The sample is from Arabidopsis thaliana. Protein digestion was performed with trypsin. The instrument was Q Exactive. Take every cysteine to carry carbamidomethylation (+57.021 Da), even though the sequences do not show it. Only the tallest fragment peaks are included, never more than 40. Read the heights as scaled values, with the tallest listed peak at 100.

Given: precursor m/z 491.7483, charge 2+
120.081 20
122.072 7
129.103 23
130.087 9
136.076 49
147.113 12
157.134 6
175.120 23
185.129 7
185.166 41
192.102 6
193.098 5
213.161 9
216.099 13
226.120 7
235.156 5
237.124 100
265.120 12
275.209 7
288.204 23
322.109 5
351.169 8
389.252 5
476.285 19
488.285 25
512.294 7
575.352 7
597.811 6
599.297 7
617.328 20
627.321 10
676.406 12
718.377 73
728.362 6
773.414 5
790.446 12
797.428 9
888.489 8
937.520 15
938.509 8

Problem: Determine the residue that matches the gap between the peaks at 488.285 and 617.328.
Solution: Gap: 129.043 | Match: glutamate (E) | Residue mass: 129.043

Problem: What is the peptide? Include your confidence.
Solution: TYTEAEIR (99%)

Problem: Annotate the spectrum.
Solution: 175.120 [y1]; 288.204 [y2]; 488.285 [y4]; 617.328 [y5]; 718.377 [y6]; 265.120 [b2]; 237.124 [a2]; 136.076 [imm(Y)]